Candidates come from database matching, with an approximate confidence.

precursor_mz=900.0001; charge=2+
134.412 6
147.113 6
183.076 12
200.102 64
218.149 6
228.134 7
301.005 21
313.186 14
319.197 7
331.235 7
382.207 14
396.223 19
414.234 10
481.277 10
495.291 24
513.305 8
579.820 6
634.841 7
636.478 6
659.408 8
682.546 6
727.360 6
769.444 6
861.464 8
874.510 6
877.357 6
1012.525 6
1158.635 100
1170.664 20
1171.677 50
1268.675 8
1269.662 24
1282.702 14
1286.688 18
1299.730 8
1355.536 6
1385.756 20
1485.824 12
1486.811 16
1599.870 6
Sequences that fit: {"AQLTVQPK[+72.0211]SDNLLTAK": "90%"}
Mods: lactylation on K8; Elemental formula: C78H135N21O27; Calculated monoisotopic mass: 1797.9836 Da; Intensity explained: 66%; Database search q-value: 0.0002; Residues whose order the peaks leave open: A1-Q2, P7-K8, S9-D10, N11-L13
Peaks accounted for:
134.412 6 ?
147.113 6 y1
183.076 12 b2-NH3
200.102 64 b2
218.149 6 y2
228.134 7 VQ internal
301.005 21 ?
313.186 14 b3
319.197 7 y3
331.235 7 ?
382.207 14 ?
396.223 19 b4-H2O
414.234 10 b4
481.277 10 ?
495.291 24 b5-H2O
513.305 8 b5
579.820 6 y10++
634.841 7 y11-H2O++
636.478 6 ?
659.408 8 y6
682.546 6 ?
727.360 6 PK[+72.0211]SDNL internal
769.444 6 ?
861.464 8 y8
874.510 6 ?
877.357 6 ?
1012.525 6 ?
1158.635 100 y10
1170.664 20 ?
1171.677 50 ?
1268.675 8 y11-H2O
1269.662 24 y11-NH3
1282.702 14 ?
1286.688 18 y11
1299.730 8 ?
1355.536 6 ?
1385.756 20 y12
1485.824 12 ?
1486.811 16 y13
1599.870 6 ?

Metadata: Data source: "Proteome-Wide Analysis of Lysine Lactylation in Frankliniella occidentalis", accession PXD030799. The biological source of the sample is Frankliniella sp. BIOUG14947-G11. Whole thrips ground in liquid nitrogen, urea lysis, TCA precipitation, trypsin digestion, anti-L-lactyllysine antibody immunoaffinity enrichment; nanoLC reversed-phase C18, 60 min gradient, Orbitrap data-dependent MS/MS (HCD). Recorded for this sample: material: whole insect; extract: anti-lactyllysine immunoaffinity enrichment. Protease used: trypsin. Fragmentation was carried out by HCD, with Q Exactive HF as the instrument.